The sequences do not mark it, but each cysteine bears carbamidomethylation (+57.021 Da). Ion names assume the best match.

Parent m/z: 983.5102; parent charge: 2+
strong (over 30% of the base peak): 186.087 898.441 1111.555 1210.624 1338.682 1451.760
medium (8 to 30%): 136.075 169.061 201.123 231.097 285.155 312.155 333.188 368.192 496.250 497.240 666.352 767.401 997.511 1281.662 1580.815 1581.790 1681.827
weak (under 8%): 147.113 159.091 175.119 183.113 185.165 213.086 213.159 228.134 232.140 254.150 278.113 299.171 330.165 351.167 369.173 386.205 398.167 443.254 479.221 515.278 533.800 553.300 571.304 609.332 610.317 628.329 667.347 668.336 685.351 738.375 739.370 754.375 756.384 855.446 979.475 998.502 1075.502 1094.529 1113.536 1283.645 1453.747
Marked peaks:
136.08  immonium Y
169.06  b2-NH3
175.12  y1
183.11  int. VT-H2O
186.09  b2
201.12  int. VT
213.09  int. TE-H2O
228.13  int. QV
231.10  int. TE
232.14  y2
285.16  b3
312.16  int. VTE-H2O
330.17  int. VTE
333.19  y3
368.19  b4-H2O
369.17  b4-NH3
386.21  b4
479.22  y4-NH3
496.25  y4
497.24  b5-H2O
609.33  y5
610.32  b6-H2O
628.33  b6
666.35  y6
667.35  b7-H2O
685.35  b7
738.38  b8-H2O
756.38  b8
767.40  y7
855.45  b9
898.44  y8
997.51  y9
1094.53  y10-NH3
1111.56  y10
1210.62  y11
1281.66  y12
1338.68  y13
1451.76  y14
1453.75  b15-NH3
1580.82  y15
Assignment: GQVTELGAVNVMTGIYTGR
Reliability: very strong, 99%
Competing matches: none close
Mods: none
Elemental formula: C84H140N24O28S
Share of listed intensity explained: 84%
Cleavages seen: 17 of 18
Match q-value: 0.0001

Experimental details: Conditions of this sample: organism: human gut metagenome; material: feces; clinical group: healthy; extract: protein fraction from sequential DNA/RNA/protein extraction, in-gel tryptic digest. Enzymatic digestion was performed using trypsin. The mass spectrometer used for acquisition was Q Exactive HF.